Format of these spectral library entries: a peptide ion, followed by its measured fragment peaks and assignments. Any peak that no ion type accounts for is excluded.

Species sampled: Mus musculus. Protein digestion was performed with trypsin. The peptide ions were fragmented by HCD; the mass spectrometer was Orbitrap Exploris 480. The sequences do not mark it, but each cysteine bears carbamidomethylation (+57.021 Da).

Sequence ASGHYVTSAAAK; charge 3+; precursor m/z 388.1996
110.071 100.0% = Imm-H
115.087 5.8% = internal AA-CO
129.102 60.0% = y1-H2O
130.086 29.0% = y1-NH3
131.081 22.4% = a2
136.076 31.9% = Imm-Y
143.081 7.4% = internal AA
147.113 47.0% = y1
159.076 19.8% = b2
167.093 15.9% = internal GH-CO
195.088 31.6% = internal GH
200.139 8.5% = y2-H2O
201.124 5.5% = y2-NH3
218.150 38.2% = y2
230.113 14.6% = internal SAA
264.108 13.4% = internal SGH-H2O
282.119 45.3% = internal SGH
289.187 29.4% = y3
325.160 9.0% = a4
331.161 6.7% = internal TSAA
335.149 7.9% = b4-H2O
353.155 12.8% = b4
358.150 13.0% = internal GHY
360.225 20.2% = y4
445.182 20.0% = internal SGHY
447.255 35.1% = y5
474.251 22.0% = y9²⁺
488.227 12.1% = a5
502.758 4.5% = y10²⁺
516.222 11.9% = b5
530.286 4.7% = y6-H2O
546.277 12.0% = y11²⁺
548.303 35.0% = y6
587.293 4.4% = a6
615.290 8.1% = b6
647.372 25.7% = y7
785.364 8.0% = b8-H2O
803.370 6.1% = b8
810.434 33.4% = y8
874.407 5.1% = b9
Chance of being right: 0.99

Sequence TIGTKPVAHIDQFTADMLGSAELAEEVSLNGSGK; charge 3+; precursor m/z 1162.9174
110.071 5.4% = Imm-H
129.102 28.1% = y1-H2O
187.144 49.6% = a2
204.134 7.1% = y2
215.138 18.2% = b2
269.160 6.1% = internal GTK-H2O
272.159 6.4% = b3
287.171 5.9% = internal GTK
288.118 6.0% = internal TAD
291.166 5.7% = y3
348.187 17.6% = y4
373.208 10.9% = b4
445.204 6.0% = y5-NH3
453.264 6.3% = b9²⁺
462.230 30.0% = y5
501.304 5.6% = b5
567.319 10.1% = b11²⁺
575.316 15.1% = y6
631.348 17.6% = b12²⁺
633.336 5.4% = internal PVAHID
662.346 53.3% = y7
704.880 15.0% = b13²⁺
746.400 15.0% = b14-H2O²⁺
755.406 10.4% = b14²⁺
761.412 26.2% = y8
768.463 7.1% = b8
781.918 6.5% = b15-H2O²⁺
790.923 7.5% = b15²⁺
839.433 9.9% = b16-H2O²⁺
848.438 100.0% = b16²⁺
890.457 21.6% = y9
904.958 6.9% = b17-H2O²⁺
913.958 27.7% = b17²⁺
970.498 13.9% = b18²⁺
999.013 8.3% = b19²⁺
1018.606 11.8% = b10
1019.494 31.2% = y10
1033.525 7.5% = b20-H2O²⁺
1042.529 6.0% = b20²⁺
1069.044 5.9% = b21-H2O²⁺
1078.045 5.2% = b21²⁺
1090.536 45.5% = y11
1142.571 11.2% = b22²⁺
1203.619 27.0% = y12
1261.689 6.2% = b12
1332.664 21.6% = y13
1403.706 14.7% = y14
1408.760 5.5% = b13
1490.732 10.8% = y15
1547.753 32.4% = y16
1660.847 6.9% = y17
Chance of being right: 0.99

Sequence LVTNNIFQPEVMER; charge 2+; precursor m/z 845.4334
120.081 17.3% = Imm-F
175.119 25.1% = y1
183.113 6.9% = internal VT-H2O
185.164 24.9% = a2
201.123 10.2% = internal VT
213.159 15.0% = b2
216.098 20.7% = internal TN
229.093 6.8% = internal NN
229.119 5.9% = internal EV
326.172 7.2% = internal PEV
435.201 10.1% = y3
443.225 10.8% = internal TNNI
525.266 11.4% = b5-NH3
534.271 10.9% = y4
542.297 9.1% = b5
743.339 8.0% = y6-NH3
760.365 78.3% = y6
871.398 10.4% = y7-NH3
888.423 29.4% = y7
1035.492 100.0% = y8
1148.578 23.3% = y9
1262.621 13.5% = y10
1376.664 8.1% = y11
1477.710 11.0% = y12
Chance of being right: 0.99

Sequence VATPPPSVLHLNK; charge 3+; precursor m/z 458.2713
110.071 28.6% = Imm-H
129.102 44.2% = y1-H2O
130.086 16.5% = y1-NH3
143.118 55.3% = a2
147.113 25.8% = y1
153.102 13.1% = b2-H2O
171.112 100.0% = b2
261.155 26.4% = y2
367.886 13.4% = y10³⁺
374.240 15.9% = y3
381.212 9.0% = internal PPSV
494.290 21.2% = y9-NH3²⁺
502.798 86.3% = y9²⁺
511.298 23.3% = y4
534.304 9.9% = internal PSVLH
551.324 21.2% = y10²⁺
624.385 11.7% = y5
631.358 15.9% = internal PPSVLH
647.386 10.1% = internal PSVLHL
810.483 18.8% = y7
907.535 50.8% = y8
1004.588 36.6% = y9
Chance of being right: 0.99